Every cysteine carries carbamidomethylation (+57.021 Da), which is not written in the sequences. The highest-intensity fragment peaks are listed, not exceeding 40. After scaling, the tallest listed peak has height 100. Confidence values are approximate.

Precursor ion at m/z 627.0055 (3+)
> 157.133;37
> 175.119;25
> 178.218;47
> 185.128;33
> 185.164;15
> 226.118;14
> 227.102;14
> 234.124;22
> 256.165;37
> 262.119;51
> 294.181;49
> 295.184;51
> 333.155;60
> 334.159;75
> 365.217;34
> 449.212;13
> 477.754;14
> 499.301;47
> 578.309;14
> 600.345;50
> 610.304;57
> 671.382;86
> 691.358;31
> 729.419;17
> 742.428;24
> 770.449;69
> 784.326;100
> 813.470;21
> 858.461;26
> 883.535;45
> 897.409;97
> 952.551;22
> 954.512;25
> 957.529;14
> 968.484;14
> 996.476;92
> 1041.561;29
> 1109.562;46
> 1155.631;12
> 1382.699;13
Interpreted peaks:
y1 +R: 175.12
y4 +PLN: 499.30
y5 +T: 600.35
y6 +A: 671.38
y7 +V: 770.45
y8 +L: 883.54
b6: 784.33
b7 +I: 897.41
b7++: 449.21
b8 +V: 996.48
b9 +L: 1109.56
a8: 968.48
Suggested sequence: RSDFYDIVLVATPLNR - 99%
Mods: none; Chemical formula: C85H135N23O25; Mass error: -2.8 ppm; Bond coverage: 8 of 15; Protein match: Prenylcysteine oxidase 1 (PCYOX1, Q9UHG3); Organism: Homo sapiens; Measured neutral mass: 1877.995 Da; Peptide ends: one end was not made by the enzyme

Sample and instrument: Taxonomy: Homo sapiens. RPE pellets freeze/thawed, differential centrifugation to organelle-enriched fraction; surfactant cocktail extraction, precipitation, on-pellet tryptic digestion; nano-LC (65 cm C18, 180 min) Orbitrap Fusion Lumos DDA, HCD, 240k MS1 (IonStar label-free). Sample conditions: material: retinal pigment epithelium, organelle-enriched fraction; clinical group: early AMD (Minnesota Grading System stage 2). Proteins were cut into peptides with trypsin. Acquired on Orbitrap Fusion Lumos.